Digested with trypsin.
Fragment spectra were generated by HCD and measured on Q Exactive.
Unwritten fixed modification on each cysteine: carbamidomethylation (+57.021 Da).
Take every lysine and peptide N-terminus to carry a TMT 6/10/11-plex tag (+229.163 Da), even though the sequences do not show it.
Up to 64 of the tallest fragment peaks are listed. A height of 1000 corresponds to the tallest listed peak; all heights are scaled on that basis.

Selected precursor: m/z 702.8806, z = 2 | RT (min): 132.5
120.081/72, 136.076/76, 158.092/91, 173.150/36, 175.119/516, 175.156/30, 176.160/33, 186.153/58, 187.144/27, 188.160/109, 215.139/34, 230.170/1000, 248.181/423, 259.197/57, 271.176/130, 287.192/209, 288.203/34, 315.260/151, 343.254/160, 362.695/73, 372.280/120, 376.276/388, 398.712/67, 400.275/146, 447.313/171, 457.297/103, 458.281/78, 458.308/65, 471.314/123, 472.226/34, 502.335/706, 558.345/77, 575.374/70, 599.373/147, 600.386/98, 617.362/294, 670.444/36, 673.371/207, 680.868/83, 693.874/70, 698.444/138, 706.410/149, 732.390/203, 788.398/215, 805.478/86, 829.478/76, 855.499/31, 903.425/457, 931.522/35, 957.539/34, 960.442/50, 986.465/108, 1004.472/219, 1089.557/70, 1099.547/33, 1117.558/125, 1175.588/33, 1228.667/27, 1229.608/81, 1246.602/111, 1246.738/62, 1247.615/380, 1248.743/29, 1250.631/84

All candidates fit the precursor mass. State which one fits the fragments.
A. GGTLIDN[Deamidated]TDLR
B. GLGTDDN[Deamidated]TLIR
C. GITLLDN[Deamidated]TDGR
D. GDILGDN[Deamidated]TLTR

Choice B, GLGTDDN[Deamidated]TLIR. How many b and y ions match? 5 for A, 14 for B, 4 for C and 2 for D.

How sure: 0.99
Marked peaks: 230.17 is tag ion, 502.34 is y4, 175.12 is y1, 903.43 is b7, 617.36 is y5, 1004.47 is b8, 788.40 is b6, 287.19 is b1, 673.37 is b5, 732.39 is y6, 400.28 is b2, 271.18 is y2-NH3, 1117.56 is b9, 372.28 is a2, 986.47 is b8-H2O, 457.30 is b3, 158.09 is y1-NH3, 558.35 is b4, 1089.56 is a9, 693.87 is precursor-H2O²⁺, 259.20 is a1, 288.20 is y2, 215.14 is TL internal, 1099.55 is b9-H2O, 187.14 is TL-CO internal